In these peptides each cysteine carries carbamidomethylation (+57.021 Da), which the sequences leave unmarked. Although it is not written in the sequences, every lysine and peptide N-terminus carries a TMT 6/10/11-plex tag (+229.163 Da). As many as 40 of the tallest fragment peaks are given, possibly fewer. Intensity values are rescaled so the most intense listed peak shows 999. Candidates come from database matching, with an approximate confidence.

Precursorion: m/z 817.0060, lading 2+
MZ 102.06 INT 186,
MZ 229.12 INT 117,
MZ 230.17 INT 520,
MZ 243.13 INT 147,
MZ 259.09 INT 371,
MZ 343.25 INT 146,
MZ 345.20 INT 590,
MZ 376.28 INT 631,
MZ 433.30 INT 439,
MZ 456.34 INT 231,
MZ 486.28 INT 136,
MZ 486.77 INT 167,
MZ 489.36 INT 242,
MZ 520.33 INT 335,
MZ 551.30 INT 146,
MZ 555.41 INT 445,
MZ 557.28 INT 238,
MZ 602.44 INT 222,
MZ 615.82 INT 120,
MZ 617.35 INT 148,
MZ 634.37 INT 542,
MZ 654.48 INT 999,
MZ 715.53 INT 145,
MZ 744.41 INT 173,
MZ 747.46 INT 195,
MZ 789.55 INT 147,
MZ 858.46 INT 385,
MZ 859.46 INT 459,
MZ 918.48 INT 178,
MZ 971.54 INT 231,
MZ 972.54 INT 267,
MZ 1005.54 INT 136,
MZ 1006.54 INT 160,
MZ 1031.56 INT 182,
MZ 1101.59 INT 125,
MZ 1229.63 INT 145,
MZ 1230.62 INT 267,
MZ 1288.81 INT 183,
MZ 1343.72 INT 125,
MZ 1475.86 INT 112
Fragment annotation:
376.28,y1
489.36,y2
602.44,y3
715.53,y4
1288.81,y9
345.20,b1
557.28,b3
918.48,b6
1031.56,b7
230.17,cleaved tag
Match: DPDTFLIIIK
Probability: 99%
Modified residues: only the fixed ones
Chemical formula: C72[13C]8H131N13[15N]2O20
Error: +4.3 ppm
Share of listed intensity explained: 29%
Bonds covered: 6 of 9
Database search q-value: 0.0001
Protein: 3-hydroxyisobutyryl-CoA hydrolase, mitochondrial (Hibch, Q5XIE6)
Protein positions: 77-86
Precursor neutral mass: 1631.997 Da
Further peaks fit a co-eluting peptide: VAGTGEGGLEELVEELNSGK, charge 3, m/z 816.11; its peaks: y2 433.30, y3 520.33, y4 634.37, b6 744.41, y5 747.46, b8 858.46, b9 971.54, y7 1005.54, b11 1229.63

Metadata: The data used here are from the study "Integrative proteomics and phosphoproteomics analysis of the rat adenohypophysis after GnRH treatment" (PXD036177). Species sampled: Rattus norvegicus. Sample details: material: adenohypophysis; multiplexed conditions: negative control and GnRH (gonadorelin) treated. Digest: trypsin. Fragmentation: HCD; instrument: Q Exactive HF.